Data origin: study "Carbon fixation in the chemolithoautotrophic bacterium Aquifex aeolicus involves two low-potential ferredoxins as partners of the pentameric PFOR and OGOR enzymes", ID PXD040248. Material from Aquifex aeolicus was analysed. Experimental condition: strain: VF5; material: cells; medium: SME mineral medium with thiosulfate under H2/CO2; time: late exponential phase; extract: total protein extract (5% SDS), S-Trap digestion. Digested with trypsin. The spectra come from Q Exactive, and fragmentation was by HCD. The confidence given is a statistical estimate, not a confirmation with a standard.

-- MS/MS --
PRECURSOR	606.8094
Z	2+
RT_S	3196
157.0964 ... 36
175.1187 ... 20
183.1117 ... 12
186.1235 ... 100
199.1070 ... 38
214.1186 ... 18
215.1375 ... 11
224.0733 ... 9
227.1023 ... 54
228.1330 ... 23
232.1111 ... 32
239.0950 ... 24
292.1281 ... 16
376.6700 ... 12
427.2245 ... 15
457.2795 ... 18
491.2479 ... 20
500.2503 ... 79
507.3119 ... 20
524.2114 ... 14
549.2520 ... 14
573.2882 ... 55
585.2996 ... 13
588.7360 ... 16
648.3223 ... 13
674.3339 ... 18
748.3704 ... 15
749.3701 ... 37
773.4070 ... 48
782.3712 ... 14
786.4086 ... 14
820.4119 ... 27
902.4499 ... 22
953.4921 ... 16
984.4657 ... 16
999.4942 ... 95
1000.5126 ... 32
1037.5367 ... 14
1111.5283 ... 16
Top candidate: NVPEVTPEEAK
Conf.: near certain
Lower-ranked matches: -
Modifications: none; Theoretical neutral mass: 1211.6034 Da; Precursor error: +0.7 ppm; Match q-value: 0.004; Organism: Aquifex aeolicus; Measured neutral mass: 1211.604 Da; Termini: one end was not made by the enzyme; Residues the ladder does not order: N1-V2, P7-K11
Peak annotations:
573.2882	y(5)
674.3339	y(6) +T
773.4070	y(7) +V
902.4499	y(8) +E
999.4942	y(9) +P
500.2503	y(9)++
214.1186	b(2) +NV
491.2479	y(9)-H2O++
186.1235	a(2)
199.1070	internal TP
227.1023	internal PE